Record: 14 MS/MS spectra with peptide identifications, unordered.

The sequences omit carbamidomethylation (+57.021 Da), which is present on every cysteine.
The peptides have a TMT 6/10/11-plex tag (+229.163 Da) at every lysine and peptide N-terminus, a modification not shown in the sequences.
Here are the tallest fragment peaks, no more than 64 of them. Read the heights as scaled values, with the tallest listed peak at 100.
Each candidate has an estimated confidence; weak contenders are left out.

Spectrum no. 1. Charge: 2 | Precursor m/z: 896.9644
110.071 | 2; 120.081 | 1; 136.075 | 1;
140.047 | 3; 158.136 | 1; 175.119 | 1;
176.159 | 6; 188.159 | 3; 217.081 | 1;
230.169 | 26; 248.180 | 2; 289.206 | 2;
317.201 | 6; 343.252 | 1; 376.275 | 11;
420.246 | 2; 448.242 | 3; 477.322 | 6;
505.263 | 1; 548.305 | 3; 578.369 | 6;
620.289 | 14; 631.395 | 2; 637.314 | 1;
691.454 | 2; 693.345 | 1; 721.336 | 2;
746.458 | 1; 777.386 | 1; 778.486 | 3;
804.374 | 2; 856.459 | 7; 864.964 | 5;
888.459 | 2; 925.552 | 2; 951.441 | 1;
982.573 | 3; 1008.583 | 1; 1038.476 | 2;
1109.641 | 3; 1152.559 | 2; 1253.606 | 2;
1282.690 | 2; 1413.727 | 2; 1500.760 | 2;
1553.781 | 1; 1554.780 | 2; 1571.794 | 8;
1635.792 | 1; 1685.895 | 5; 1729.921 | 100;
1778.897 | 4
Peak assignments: 376.275 [y1+], 477.322 [y2+], 578.369 [y3+], 691.454 [y4+], 778.486 [y5+], 925.552 [y6+], 317.201 [b1+], 448.242 [b2+], 505.263 [b3+], 620.289 [b4+], 721.336 [b5+], 1109.641 [y8-CH4SO+], 804.374 [b6-CH4SO+], 951.441 [b7-CH4SO+], 1038.476 [b8-CH4SO+], 289.206 [a1+], 420.246 [a2+], 693.345 [a5+], 864.964 [prec-CH4SO++], 120.081 [imm(F)], 230.169 [whole tag]
Possible identities:
- SMGDTM[Oxidation]FSLTTK, high, 99%

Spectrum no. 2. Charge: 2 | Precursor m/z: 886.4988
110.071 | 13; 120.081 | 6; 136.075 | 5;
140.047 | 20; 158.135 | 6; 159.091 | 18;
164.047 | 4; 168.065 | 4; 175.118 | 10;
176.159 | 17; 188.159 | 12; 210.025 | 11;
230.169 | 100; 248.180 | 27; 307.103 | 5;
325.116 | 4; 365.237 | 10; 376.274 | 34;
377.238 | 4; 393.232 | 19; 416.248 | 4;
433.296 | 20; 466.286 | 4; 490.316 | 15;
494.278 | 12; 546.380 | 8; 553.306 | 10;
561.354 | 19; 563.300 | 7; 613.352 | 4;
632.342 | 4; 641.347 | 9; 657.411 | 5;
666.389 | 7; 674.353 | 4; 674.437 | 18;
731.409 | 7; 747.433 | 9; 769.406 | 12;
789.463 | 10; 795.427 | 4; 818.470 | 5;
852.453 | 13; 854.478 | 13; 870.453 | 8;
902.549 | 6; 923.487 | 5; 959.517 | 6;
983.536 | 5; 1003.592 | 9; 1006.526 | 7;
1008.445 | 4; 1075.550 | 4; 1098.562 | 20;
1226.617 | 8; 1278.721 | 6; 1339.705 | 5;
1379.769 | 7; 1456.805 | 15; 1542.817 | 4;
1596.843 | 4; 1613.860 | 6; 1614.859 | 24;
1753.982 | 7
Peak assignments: 376.274 [y1+], 433.296 [y2+], 546.380 [y3+], 674.437 [y4+], 789.463 [y5+], 902.549 [y6+], 1003.592 [y7+], 1278.721 [y9+], 1379.769 [y10+], 393.232 [b1+], 494.278 [b2+], 641.347 [b3+], 769.406 [b4+], 870.453 [b5+], 983.536 [b6+], 1098.562 [b7+], 1226.617 [b8+], 1339.705 [b9+], 657.411 [y4-NH3+], 365.237 [a1+], 466.286 [a2+], 613.352 [a3+], 120.081 [imm(F)], 136.075 [imm(Y)], 230.169 [whole tag]
Possible identities:
- YTFQTLDQLGK, high, 99%

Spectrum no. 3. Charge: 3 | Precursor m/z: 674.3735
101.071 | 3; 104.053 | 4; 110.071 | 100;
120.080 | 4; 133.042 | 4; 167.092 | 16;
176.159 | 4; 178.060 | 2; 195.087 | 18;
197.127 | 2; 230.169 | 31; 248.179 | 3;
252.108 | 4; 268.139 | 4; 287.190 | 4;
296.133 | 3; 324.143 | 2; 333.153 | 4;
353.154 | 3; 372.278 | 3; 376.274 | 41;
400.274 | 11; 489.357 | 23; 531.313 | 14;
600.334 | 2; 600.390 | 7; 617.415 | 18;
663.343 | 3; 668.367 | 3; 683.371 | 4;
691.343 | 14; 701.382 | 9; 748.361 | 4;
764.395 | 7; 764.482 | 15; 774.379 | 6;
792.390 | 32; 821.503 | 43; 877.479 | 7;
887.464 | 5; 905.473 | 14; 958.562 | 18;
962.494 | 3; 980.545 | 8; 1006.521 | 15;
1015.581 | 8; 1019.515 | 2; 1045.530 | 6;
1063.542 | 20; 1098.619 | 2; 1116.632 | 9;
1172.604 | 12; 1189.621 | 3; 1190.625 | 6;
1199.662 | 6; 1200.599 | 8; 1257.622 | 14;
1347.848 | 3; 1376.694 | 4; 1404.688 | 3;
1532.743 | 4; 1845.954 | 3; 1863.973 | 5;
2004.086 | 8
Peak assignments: 376.274 [y1+], 489.357 [y2+], 617.415 [y3+], 764.482 [y4+], 821.503 [y5+], 958.562 [y6+], 1015.581 [y7+], 1116.632 [y8+], 287.190 [b1+], 400.274 [b2+], 531.313 [b3+], 691.343 [b4+], 792.390 [b5+], 905.473 [b6+], 1006.521 [b7+], 1063.542 [b8+], 1200.599 [b9+], 1257.622 [b10+], 1404.688 [b11+], 1532.743 [b12+], 600.390 [y3-NH3+], 1098.619 [y8-H2O+], 774.379 [b5-H2O+], 887.464 [b6-H2O+], 1045.530 [b8-H2O+], 372.278 [a2+], 764.395 [a5+], 877.479 [a6+], 1172.604 [a9+], 1376.694 [a11+], 668.367 [prec-H2O+++], 167.092 [internal-GH-CO], 195.087 [internal-GH], 252.108 [internal-GHG], 296.133 [internal-TGH], 333.153 [internal-GFQ], 353.154 [internal-TGHG], 101.071 [imm(Q)], 104.053 [imm(M)], 110.071 [imm(H)], 120.080 [imm(F)], 133.042 [imm(C(cam))], 230.169 [whole tag]
Possible identities:
- GLMCTITGHGFQIK, high, 99%

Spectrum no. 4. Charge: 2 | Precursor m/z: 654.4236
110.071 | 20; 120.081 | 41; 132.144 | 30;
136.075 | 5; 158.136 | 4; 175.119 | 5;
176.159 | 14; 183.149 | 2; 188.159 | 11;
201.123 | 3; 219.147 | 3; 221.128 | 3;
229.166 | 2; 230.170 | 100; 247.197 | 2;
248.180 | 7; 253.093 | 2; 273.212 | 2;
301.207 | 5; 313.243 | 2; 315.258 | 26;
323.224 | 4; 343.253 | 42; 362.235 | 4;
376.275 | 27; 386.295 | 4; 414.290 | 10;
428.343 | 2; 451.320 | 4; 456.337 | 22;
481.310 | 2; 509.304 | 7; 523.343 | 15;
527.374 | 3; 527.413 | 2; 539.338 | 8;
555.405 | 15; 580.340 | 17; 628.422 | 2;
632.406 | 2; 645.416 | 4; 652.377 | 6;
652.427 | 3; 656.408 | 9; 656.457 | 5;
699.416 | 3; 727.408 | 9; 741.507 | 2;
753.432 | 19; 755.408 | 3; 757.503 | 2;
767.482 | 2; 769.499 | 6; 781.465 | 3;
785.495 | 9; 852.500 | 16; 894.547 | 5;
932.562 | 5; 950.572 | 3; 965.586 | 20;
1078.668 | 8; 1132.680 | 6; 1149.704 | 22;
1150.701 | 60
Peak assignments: 376.275 [y1+], 523.343 [y2+], 753.432 [y4+], 852.500 [y5+], 965.586 [y6+], 343.253 [b1+], 456.337 [b2+], 555.405 [b3+], 656.457 [b4+], 785.495 [b5+], 932.562 [b6+], 767.482 [b5-H2O+], 315.258 [a1+], 428.343 [a2+], 527.413 [a3+], 757.503 [a5+], 645.416 [prec-H2O++], 120.081 [imm(F)], 230.170 [whole tag]
Possible identities:
- IIVTEFK, high, 99%

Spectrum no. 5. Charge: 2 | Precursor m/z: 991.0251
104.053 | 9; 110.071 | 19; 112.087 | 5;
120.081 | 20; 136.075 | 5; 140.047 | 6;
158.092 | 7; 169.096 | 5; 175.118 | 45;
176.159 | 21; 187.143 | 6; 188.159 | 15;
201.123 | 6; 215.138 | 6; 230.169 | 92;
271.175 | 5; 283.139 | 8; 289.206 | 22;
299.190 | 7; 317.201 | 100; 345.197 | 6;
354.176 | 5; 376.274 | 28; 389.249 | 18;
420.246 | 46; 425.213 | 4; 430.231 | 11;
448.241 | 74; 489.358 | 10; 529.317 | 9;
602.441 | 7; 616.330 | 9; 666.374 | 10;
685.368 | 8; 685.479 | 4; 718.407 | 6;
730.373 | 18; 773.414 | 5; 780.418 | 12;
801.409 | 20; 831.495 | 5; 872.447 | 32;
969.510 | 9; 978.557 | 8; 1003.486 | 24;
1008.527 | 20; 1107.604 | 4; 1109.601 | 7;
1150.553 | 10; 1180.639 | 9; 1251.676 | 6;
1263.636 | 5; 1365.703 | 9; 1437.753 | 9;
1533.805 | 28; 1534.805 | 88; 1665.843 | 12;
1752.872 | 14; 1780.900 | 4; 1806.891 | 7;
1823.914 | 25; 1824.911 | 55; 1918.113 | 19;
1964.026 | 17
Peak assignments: 175.118 [y1+], 389.249 [y3+], 718.407 [y6+], 831.495 [y7+], 978.557 [y8+], 1109.601 [y9+], 1180.639 [y10+], 1251.676 [y11+], 1365.703 [y12+], 1533.805 [y14+], 317.201 [b1+], 448.241 [b2+], 616.330 [b4+], 730.373 [b5+], 801.409 [b6+], 872.447 [b7+], 1003.486 [b8+], 1150.553 [b9+], 1263.636 [b10+], 158.092 [y1-NH3+], 271.175 [y2-NH3+], 430.231 [b2-H2O+], 289.206 [a1+], 420.246 [a2+], 773.414 [a6+], 169.096 [internal-PA], 187.143 [internal-LT-CO], 201.123 [internal-TV], 215.138 [internal-LT], 283.139 [internal-PAN], 354.176 [internal-PANA], 425.213 [internal-PANAA], 104.053 [imm(M)], 112.087 [imm(R-NH3)], 120.081 [imm(F)], 230.169 [whole tag]
Possible identities:
- SMPANAAMFLTVETLR, high, 99%

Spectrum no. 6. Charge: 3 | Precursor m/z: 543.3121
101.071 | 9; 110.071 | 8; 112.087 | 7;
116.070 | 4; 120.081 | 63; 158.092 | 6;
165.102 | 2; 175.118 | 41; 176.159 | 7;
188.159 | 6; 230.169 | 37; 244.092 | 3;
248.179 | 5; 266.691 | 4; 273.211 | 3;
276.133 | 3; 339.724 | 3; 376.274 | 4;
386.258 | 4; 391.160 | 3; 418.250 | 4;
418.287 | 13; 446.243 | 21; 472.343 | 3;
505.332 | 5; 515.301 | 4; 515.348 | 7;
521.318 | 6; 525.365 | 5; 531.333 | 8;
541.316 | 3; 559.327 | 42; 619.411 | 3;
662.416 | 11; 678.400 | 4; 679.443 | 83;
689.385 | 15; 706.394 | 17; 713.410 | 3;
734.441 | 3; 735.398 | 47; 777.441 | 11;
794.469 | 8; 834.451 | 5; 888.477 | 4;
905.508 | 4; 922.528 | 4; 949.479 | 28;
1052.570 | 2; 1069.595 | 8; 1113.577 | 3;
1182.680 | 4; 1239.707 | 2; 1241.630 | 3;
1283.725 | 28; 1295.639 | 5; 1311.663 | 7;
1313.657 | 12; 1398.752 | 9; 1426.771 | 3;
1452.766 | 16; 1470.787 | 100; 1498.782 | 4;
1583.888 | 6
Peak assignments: 175.118 [y1+], 266.691 [y2++], 679.443 [y3+], 794.469 [y4+], 922.528 [y5+], 1069.595 [y6+], 1182.680 [y7+], 1283.725 [y8+], 446.243 [b2+], 559.327 [b3+], 706.394 [b4+], 834.451 [b5+], 949.479 [b6+], 158.092 [y1-NH3+], 515.348 [y2-NH3+], 662.416 [y3-NH3+], 777.441 [y4-NH3+], 905.508 [y5-NH3+], 1052.570 [y6-NH3+], 541.316 [b3-H2O+], 418.250 [a2+], 531.333 [a3+], 678.400 [a4+], 244.092 [internal-QD], 276.133 [internal-FQ], 391.160 [internal-FQD], 505.332 [internal-FK], 101.071 [imm(Q)], 112.087 [imm(R-NH3)], 120.081 [imm(F)], 230.169 [whole tag]
Possible identities:
- DTLFQDFKR, high, 99%

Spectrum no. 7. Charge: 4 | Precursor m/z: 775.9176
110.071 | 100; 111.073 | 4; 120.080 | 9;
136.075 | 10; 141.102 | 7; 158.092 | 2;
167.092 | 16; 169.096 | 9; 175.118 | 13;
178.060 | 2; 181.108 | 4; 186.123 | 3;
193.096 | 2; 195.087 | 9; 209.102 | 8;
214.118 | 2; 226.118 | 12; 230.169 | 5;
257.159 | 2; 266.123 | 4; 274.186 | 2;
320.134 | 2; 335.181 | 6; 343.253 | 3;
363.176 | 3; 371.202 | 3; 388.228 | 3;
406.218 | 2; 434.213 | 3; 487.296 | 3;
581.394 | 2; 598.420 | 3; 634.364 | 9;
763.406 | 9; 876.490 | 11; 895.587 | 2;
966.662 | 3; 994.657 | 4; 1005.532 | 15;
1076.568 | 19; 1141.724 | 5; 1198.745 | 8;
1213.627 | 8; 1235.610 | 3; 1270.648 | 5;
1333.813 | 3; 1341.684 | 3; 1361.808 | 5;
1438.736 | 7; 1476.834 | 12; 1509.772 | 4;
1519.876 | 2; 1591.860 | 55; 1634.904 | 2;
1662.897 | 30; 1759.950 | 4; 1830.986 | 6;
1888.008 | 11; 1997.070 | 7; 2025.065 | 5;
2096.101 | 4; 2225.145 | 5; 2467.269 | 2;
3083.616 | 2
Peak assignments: 175.118 [y1+], 274.186 [y2+], 388.228 [y3+], 487.296 [y4+], 634.364 [y5+], 763.406 [y6+], 876.490 [y7+], 1005.532 [y8+], 1076.568 [y9+], 1213.627 [y10+], 1270.648 [y11+], 1341.684 [y12+], 1438.736 [y13+], 1509.772 [y14+], 343.253 [b1+], 598.420 [b3+], 895.587 [b6+], 994.657 [b7+], 1141.724 [b8+], 1198.745 [b9+], 1361.808 [b10+], 1476.834 [b11+], 1591.860 [b12+], 1662.897 [b13+], 1759.950 [b14+], 1830.986 [b15+], 1888.008 [b16+], 2025.065 [b17+], 2096.101 [b18+], 2225.145 [b19+], 2467.269 [b21+], 158.092 [y1-NH3+], 257.159 [y2-NH3+], 371.202 [y3-NH3+], 581.394 [b3-NH3+], 966.662 [a7+], 1333.813 [a10+], 1634.904 [a13+], 1997.070 [a17+], 141.102 [internal-AP-CO], 167.092 [internal-GH-CO], 169.096 [internal-AP], 181.108 [internal-HA-CO], 186.123 [internal-VN-CO], 195.087 [internal-GH], 209.102 [internal-HA], 214.118 [internal-VN], 226.118 [internal-PAG], 266.123 [internal-AGH], 363.176 [internal-PAGH], 434.213 [internal-PAGHA], 110.071 [imm(H)], 120.080 [imm(F)], 136.075 [imm(Y)], 230.169 [whole tag], 111.073 [imm(H) isotope]
Possible identities:
- IVRPLSVFGYDDAPAGHAELEFVNVR, high, 99%

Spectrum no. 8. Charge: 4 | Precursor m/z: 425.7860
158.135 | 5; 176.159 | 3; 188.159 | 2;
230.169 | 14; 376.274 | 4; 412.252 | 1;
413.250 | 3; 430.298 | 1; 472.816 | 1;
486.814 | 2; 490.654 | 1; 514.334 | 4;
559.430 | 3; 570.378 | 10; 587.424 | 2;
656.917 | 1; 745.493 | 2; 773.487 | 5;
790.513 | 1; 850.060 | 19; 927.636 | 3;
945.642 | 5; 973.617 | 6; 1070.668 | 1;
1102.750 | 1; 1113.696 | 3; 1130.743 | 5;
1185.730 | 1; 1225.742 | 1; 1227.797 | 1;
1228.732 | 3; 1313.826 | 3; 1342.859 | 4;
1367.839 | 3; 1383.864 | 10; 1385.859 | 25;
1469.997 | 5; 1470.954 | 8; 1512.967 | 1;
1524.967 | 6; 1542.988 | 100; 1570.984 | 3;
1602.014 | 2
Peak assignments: 376.274 [y1+], 570.378 [y3+], 927.636 [y4+], 1113.696 [y6+], 587.424 [b1+], 773.487 [b3+], 1130.743 [b4+], 1227.797 [b5+], 559.430 [a1+], 745.493 [a3+], 1102.750 [a4+], 230.169 [whole tag]
Possible identities:
- KGEKPPK, fairly high, 90%

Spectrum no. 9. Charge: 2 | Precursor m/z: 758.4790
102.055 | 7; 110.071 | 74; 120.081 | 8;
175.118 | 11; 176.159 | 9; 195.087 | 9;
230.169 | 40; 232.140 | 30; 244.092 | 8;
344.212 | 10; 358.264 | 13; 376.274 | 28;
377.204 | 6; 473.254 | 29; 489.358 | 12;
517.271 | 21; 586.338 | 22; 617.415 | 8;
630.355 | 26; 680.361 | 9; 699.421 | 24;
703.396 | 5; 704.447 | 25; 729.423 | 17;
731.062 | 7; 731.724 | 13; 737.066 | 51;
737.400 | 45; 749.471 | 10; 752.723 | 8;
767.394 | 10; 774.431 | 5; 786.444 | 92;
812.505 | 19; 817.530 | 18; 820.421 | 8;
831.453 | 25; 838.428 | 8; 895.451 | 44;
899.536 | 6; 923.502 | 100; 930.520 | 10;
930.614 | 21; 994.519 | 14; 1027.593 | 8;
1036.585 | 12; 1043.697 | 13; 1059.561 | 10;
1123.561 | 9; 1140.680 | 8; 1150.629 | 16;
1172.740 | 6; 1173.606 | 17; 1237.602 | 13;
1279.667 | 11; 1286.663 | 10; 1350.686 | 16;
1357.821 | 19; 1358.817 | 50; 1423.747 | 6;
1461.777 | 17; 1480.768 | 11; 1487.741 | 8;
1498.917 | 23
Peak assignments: 376.274 [y1+], 489.358 [y2+], 617.415 [y3+], 704.447 [y4+], 817.530 [y5+], 930.614 [y6+], 1043.697 [y7+], 1172.740 [y8+], 344.212 [b1+], 473.254 [b2+], 586.338 [b3+], 699.421 [b4+], 812.505 [b5+], 899.536 [b6+], 1027.593 [b7+], 1140.680 [b8+], 358.264 [y1-H2O+], 749.471 [prec-H2O++], 102.055 [imm(E)], 230.169 [whole tag]
Possible identities:
- NEILLSQLK, high, 99%

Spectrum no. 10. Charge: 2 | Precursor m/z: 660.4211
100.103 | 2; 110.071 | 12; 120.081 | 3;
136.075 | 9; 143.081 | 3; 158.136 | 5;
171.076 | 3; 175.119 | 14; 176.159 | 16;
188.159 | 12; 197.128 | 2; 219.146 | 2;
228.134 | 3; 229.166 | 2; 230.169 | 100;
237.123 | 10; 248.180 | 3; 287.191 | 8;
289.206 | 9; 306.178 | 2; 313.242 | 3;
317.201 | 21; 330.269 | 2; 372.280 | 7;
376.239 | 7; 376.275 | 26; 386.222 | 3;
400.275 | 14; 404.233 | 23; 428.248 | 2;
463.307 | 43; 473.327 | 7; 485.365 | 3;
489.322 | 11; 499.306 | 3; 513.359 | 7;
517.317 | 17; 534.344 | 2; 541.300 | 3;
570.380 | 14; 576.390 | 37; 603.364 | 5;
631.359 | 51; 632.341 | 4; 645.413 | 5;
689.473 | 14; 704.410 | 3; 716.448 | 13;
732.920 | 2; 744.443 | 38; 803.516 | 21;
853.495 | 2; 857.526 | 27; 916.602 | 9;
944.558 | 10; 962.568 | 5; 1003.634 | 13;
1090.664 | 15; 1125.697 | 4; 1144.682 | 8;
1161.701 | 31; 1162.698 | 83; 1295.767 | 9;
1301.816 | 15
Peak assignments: 376.275 [y1+], 463.307 [y2+], 576.390 [y3+], 689.473 [y4+], 803.516 [y5+], 916.602 [y6+], 1003.634 [y7+], 317.201 [b1+], 404.233 [b2+], 517.317 [b3+], 631.359 [b4+], 744.443 [b5+], 857.526 [b6+], 944.558 [b7+], 386.222 [b2-H2O+], 499.306 [b3-H2O+], 289.206 [a1+], 376.239 [a2+], 489.322 [a3+], 603.364 [a4+], 716.448 [a5+], 228.134 [internal-LN], 428.248 [internal-SLNI], 230.169 [whole tag]
Possible identities:
- SSLNIISK, high, 99%

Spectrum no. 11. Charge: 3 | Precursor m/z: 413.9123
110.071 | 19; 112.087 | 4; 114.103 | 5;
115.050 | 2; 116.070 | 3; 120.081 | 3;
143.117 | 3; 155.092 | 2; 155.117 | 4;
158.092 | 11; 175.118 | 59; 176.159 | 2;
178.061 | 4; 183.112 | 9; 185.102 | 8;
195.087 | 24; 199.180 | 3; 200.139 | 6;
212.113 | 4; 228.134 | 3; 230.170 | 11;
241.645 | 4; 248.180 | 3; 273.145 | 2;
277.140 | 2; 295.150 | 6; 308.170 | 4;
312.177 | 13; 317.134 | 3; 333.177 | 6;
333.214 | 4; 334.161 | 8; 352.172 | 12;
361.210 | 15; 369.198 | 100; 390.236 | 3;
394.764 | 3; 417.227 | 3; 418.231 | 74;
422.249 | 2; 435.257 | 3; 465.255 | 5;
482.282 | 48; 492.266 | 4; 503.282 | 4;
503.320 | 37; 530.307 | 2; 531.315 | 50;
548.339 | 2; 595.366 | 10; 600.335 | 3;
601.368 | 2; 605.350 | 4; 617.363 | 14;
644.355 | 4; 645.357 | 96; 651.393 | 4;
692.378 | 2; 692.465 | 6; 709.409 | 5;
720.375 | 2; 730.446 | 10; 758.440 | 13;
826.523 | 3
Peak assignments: 175.118 [y1+], 312.177 [y2+], 369.198 [y3+], 185.102 [y3++], 482.282 [y4+], 241.645 [y4++], 595.366 [y5+], 709.409 [y6+], 361.210 [b1+], 418.231 [b2+], 531.315 [b3+], 645.357 [b4+], 758.440 [b5+], 158.092 [y1-NH3+], 295.150 [y2-NH3+], 352.172 [y3-NH3+], 465.255 [y4-NH3+], 692.378 [y6-NH3+], 333.214 [a1+], 390.236 [a2+], 503.320 [a3+], 617.363 [a4+], 730.446 [a5+], 195.087 [internal-GH], 200.139 [internal-IN-CO], 228.134 [internal-IN], 308.170 [internal-IGH], 110.071 [imm(H)], 112.087 [imm(R-NH3)], 230.170 [whole tag]
Possible identities:
- MGINLIGHR, high, 99%

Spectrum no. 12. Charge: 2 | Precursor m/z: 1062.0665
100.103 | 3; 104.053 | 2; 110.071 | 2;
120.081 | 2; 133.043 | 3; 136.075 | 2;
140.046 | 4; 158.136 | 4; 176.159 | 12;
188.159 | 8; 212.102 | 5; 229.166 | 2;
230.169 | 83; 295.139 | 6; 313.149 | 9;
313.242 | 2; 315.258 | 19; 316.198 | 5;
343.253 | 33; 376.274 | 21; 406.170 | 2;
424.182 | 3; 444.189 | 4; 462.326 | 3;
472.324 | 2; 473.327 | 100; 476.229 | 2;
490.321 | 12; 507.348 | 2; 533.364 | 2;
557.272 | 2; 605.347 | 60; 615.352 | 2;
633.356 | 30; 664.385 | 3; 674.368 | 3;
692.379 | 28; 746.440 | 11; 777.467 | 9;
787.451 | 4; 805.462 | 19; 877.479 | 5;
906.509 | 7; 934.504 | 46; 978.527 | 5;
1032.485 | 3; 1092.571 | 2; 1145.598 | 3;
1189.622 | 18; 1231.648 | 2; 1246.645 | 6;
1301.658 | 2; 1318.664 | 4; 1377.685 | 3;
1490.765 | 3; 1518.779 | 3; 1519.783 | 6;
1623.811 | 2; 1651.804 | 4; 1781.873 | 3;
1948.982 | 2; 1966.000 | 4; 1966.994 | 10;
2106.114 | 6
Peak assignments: 376.274 [y1+], 473.327 [y2+], 633.356 [y3+], 746.440 [y4+], 877.479 [y5+], 978.527 [y6+], 1092.571 [y7+], 1189.622 [y8+], 1318.664 [y9+], 1518.779 [y11+], 343.253 [b1+], 490.321 [b2+], 605.347 [b3+], 692.379 [b4+], 805.462 [b5+], 934.504 [b6+], 1145.598 [b8+], 1246.645 [b9+], 1377.685 [b10+], 1490.765 [b11+], 674.368 [b4-H2O+], 787.451 [b5-H2O+], 315.258 [a1+], 462.326 [a2+], 664.385 [a4+], 777.467 [a5+], 906.509 [a6+], 212.102 [internal-PN], 295.139 [internal-PNT-H2O], 313.149 [internal-PNT], 444.189 [internal-PNTM], 557.272 [internal-PNTML], 104.053 [imm(M)], 120.081 [imm(F)], 133.043 [imm(C(cam))], 230.169 [whole tag]
Possible identities:
- LFDSIEPNTMLCPK, high, 99%

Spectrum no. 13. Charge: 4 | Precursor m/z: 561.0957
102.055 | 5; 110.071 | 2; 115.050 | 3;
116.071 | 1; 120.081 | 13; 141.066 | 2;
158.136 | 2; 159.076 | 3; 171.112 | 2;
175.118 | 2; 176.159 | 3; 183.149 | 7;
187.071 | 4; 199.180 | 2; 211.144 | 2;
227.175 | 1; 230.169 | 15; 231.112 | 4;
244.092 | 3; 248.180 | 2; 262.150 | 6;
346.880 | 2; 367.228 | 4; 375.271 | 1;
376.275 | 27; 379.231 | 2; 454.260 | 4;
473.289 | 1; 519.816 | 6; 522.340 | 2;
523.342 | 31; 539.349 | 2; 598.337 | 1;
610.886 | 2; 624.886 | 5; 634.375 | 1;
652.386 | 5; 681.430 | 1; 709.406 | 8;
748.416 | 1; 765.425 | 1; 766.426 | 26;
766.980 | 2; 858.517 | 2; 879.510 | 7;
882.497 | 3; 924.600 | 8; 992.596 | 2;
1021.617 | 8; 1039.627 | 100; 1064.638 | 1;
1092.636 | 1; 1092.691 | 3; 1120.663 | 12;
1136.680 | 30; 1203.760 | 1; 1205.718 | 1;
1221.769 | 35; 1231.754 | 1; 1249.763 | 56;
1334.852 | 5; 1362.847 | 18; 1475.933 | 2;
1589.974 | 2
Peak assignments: 376.275 [y1+], 523.342 [y2+], 652.386 [y3+], 709.406 [y4+], 766.426 [y5+], 879.510 [y6+], 992.596 [y7+], 367.228 [b1+], 454.260 [b2+], 924.600 [b4+], 1039.627 [b5+], 1136.680 [b6+], 1249.763 [b7+], 1362.847 [b8+], 1475.933 [b9+], 766.980 [b10++], 1589.974 [b11+], 634.375 [y3-H2O+], 748.416 [y5-H2O+], 1021.617 [b5-H2O+], 1231.754 [b7-H2O+], 539.349 [a3+], 1221.769 [a7+], 1334.852 [a8+], 115.050 [internal-GG], 159.076 [internal-GE-CO], 171.112 [internal-LG], 183.149 [internal-PI-CO], 187.071 [internal-GE], 199.180 [internal-II-CO], 211.144 [internal-PI], 227.175 [internal-II], 244.092 [internal-GGE], 473.289 [internal-KD], 102.055 [imm(E)], 110.071 [imm(H)], 120.081 [imm(F)], 230.169 [whole tag]
Possible identities:
- HSLKDPIILGGEFK, high, 99%

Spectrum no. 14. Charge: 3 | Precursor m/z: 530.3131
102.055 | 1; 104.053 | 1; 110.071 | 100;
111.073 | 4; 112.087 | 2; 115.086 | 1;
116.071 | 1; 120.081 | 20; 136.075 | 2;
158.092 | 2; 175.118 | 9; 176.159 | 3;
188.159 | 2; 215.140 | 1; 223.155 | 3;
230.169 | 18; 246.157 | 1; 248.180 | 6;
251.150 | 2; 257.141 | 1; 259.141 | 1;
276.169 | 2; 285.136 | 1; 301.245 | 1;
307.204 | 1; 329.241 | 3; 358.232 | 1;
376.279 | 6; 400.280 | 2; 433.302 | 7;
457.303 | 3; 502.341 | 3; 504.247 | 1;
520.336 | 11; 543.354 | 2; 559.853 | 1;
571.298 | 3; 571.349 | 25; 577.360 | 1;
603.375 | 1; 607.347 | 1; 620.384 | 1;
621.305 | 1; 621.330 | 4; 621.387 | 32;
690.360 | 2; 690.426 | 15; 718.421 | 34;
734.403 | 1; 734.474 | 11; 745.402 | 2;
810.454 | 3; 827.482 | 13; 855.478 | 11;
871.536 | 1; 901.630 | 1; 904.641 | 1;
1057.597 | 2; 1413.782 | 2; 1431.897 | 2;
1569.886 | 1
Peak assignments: 376.279 [y1+], 433.302 [y2+], 520.336 [y3+], 621.387 [y4+], 734.474 [y5+], 871.536 [y6+], 329.241 [b1+], 400.280 [b2+], 457.303 [b3+], 571.349 [b4+], 718.421 [b5+], 855.478 [b6+], 607.347 [b10++], 603.375 [y4-H2O+], 301.245 [a1+], 543.354 [a4+], 690.426 [a5+], 827.482 [a6+], 215.140 [internal-IT], 257.141 [internal-FH-CO], 285.136 [internal-FH], 110.071 [imm(H)], 120.081 [imm(F)], 111.073 [imm(H) isotope]
Possible identities:
- VAGNFHITSGK, high, 99%

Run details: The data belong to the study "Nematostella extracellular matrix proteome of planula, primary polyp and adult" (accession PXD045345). Species of origin: Nematostella vectensis. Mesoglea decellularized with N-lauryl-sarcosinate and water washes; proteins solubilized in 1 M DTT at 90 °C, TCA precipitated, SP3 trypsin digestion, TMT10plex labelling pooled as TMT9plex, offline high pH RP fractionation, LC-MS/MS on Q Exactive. Proteins were digested with trypsin. The instrument in this experiment was Q Exactive.